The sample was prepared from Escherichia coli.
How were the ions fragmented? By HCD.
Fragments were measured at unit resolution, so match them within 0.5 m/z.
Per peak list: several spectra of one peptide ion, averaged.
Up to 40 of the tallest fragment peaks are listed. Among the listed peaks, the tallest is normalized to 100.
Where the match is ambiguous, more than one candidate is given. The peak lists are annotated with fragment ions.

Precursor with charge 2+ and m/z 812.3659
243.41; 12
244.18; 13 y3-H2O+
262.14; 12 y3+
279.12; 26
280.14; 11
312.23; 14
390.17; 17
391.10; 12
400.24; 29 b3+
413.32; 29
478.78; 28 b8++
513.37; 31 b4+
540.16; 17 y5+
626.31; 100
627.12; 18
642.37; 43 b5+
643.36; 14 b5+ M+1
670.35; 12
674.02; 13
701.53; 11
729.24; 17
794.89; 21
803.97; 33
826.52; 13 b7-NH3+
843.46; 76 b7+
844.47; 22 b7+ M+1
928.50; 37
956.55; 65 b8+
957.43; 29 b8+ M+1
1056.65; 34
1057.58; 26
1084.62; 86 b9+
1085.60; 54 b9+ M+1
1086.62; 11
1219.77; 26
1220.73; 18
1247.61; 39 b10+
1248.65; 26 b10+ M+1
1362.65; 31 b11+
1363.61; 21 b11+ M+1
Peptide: RQDIESNLQYDAGD
Confidence in the match: 0.99
Theoretical neutral mass: 1622.7172 Da
Taxon: Escherichia coli